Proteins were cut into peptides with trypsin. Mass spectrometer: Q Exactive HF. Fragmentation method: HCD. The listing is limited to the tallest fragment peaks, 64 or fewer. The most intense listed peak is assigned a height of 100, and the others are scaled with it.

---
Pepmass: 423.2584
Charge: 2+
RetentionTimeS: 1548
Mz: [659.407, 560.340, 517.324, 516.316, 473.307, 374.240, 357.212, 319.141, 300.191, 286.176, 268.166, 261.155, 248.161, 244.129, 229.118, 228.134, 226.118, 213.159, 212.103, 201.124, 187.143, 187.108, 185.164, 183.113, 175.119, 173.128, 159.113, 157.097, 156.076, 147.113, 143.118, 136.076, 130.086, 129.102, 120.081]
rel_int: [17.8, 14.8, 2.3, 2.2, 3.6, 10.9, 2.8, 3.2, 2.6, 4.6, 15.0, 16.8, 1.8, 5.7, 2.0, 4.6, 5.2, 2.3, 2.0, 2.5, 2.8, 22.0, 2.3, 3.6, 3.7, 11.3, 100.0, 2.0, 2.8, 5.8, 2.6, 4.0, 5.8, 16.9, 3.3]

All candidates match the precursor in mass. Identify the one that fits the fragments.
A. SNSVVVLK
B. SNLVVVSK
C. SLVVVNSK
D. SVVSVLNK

The answer is D. Compare the matched b and y ions: 1 for A, 1 for B, 3 for C and 8 for D.

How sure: firm, 99%
Annotation: 159.113 a2; 187.108 b2; 659.407 y6; 129.102 y1-H2O; 261.155 y2; 268.166 b3-H2O; 560.340 y5; 374.240 y3; 130.086 y1-NH3; 147.113 y1; 244.129 y2-NH3; 286.176 b3; 228.134 internal-LN; 473.307 y4; 357.212 y3-NH3; 300.191 internal-SVL; 185.164 internal-VL-CO; 213.159 internal-VL